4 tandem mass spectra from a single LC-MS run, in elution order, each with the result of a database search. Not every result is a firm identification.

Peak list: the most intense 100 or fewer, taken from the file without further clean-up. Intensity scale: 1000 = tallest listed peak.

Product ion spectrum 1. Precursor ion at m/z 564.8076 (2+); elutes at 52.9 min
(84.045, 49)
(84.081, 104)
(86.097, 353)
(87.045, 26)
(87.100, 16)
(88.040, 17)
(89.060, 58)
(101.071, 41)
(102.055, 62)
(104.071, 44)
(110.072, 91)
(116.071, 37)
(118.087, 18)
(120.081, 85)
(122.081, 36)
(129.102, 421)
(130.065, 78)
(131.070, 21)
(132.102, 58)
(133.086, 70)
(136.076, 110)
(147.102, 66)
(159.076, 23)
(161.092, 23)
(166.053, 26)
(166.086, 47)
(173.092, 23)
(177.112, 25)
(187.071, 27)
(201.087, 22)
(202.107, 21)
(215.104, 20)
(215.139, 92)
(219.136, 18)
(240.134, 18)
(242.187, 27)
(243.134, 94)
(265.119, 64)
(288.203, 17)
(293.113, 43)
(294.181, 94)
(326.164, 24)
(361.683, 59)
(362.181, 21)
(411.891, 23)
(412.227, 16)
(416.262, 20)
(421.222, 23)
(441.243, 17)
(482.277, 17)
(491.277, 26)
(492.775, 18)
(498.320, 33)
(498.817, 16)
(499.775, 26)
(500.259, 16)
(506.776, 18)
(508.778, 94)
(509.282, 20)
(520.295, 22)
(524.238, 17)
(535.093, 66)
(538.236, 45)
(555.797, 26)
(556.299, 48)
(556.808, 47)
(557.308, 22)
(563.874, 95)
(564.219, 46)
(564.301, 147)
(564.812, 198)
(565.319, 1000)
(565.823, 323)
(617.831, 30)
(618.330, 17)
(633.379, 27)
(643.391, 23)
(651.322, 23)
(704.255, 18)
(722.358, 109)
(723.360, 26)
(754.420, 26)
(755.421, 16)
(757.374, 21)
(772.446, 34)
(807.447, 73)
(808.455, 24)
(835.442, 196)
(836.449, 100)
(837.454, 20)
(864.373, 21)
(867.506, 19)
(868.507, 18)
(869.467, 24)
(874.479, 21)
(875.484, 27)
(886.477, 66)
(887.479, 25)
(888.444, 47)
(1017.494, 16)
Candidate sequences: {"LENENLQRL": "90%"}
Peak labels:
84.045: immonium E-H2O
86.097: immonium L/I
87.100: immonium L/I M+1
101.071: immonium Q
102.055: immonium E
132.102: y1
215.139: a2
243.134: b2
288.203: y2
416.262: y3
555.797: p-H2O++
556.299: p-NH3++
643.391: y5
754.420: y6-H2O
755.421: y6-H2O M+1
886.477: y7
887.479: y7 M+1

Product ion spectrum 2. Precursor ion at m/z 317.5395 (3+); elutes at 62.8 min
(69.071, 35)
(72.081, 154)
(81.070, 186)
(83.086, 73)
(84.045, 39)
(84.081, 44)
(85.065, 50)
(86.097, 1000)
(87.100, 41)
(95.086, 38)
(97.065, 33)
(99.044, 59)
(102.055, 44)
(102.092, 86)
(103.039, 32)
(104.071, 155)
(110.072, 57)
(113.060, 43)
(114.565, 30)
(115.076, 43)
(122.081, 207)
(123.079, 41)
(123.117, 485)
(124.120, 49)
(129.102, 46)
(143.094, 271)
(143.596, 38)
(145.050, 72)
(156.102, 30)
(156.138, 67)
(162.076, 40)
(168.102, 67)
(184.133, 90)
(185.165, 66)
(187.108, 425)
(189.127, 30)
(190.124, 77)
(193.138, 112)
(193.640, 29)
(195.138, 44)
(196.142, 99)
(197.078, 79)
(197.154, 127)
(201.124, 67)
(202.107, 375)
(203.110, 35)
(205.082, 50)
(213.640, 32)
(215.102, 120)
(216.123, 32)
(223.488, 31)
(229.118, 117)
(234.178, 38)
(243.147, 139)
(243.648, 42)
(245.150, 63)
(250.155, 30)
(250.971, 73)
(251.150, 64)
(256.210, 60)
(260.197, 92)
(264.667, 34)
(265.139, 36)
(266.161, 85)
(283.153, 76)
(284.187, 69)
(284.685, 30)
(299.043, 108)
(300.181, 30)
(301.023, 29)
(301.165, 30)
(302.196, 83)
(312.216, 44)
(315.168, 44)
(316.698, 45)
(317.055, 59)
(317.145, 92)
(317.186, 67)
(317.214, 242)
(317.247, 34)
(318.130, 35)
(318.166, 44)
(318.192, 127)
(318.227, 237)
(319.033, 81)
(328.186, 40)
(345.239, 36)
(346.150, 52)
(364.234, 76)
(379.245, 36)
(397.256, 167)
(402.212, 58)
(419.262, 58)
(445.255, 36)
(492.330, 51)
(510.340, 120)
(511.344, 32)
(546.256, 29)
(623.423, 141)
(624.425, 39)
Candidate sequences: {"LDVIIHKL": "90%"}
Peak labels:
72.081: immonium V
84.081: immonium K-NH3
86.097: immonium L/I
87.100: immonium L/I M+1
110.072: immonium H
201.124: a2
229.118: b2
260.197: y2
312.216: y5++
328.186: b3
364.234: int(IIH)
379.245: y3-H2O
397.256: y3
419.262: y7++
492.330: y4-H2O
510.340: y4
511.344: y4 M+1
623.423: y5
624.425: y5 M+1

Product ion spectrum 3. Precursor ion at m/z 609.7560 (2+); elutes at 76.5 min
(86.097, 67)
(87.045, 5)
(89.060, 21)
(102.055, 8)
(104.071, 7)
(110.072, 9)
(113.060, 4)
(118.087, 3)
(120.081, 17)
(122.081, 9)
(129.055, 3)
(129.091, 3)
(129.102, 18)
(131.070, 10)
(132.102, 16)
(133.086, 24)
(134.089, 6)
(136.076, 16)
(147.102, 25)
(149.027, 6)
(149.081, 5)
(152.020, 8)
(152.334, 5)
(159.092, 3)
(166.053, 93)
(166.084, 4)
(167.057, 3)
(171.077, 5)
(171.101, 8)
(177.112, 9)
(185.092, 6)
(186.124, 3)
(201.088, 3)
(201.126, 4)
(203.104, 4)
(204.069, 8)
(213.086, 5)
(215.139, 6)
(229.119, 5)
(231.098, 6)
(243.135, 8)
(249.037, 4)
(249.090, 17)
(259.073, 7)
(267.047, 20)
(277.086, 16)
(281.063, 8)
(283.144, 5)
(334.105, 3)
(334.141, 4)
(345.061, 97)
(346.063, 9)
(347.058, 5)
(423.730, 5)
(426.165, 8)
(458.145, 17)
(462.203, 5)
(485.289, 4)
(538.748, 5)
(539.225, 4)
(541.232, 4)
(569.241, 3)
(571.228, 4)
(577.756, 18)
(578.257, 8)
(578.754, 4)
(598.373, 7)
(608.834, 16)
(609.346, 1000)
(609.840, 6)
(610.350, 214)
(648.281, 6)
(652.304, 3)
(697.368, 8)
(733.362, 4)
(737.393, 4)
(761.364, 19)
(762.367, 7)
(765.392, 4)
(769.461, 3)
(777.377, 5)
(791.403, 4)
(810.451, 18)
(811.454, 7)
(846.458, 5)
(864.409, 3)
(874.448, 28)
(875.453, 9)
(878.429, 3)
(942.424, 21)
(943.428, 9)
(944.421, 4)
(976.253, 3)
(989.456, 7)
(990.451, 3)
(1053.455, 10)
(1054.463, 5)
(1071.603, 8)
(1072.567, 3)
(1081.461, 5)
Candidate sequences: no peptide assigned

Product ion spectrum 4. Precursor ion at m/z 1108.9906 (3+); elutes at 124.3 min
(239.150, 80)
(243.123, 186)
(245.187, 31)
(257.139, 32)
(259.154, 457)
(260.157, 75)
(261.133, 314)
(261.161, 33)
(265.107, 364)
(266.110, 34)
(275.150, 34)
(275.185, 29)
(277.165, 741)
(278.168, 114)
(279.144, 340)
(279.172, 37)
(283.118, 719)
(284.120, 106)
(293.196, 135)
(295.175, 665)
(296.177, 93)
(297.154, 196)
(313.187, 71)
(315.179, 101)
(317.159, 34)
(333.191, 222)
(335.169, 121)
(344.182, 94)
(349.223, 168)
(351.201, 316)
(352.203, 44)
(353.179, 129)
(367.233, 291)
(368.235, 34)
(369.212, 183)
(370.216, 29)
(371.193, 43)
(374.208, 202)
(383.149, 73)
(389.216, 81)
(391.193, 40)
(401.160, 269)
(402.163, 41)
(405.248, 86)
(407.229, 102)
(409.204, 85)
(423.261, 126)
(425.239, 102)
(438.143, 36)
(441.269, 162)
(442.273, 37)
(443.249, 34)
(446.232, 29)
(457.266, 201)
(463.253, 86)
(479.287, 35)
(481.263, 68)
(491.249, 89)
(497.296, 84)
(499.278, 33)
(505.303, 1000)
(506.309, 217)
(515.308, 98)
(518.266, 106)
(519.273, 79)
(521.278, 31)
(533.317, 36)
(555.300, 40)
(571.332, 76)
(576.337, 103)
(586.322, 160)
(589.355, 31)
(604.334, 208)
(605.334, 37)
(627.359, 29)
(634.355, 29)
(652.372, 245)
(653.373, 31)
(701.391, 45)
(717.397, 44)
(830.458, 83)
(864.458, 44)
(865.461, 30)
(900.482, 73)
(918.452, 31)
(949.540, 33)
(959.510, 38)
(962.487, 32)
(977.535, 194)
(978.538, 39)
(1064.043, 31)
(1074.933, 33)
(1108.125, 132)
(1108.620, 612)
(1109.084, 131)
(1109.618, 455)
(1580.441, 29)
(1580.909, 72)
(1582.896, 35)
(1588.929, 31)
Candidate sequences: unknown

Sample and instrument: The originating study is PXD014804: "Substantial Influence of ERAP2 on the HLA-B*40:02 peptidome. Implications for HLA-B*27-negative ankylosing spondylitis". The sample was obtained from Homo sapiens. Conditions of this sample: strain: HMy2.C1R transfected with HLA-B*40:02; material: B lymphoblastoid cells; extract: HLA class I-bound peptides (W6/32 immunoaffinity, acid elution). Which protease was used? None; the peptides were measured undigested. Fragmentation was carried out by HCD, with Q Exactive as the instrument.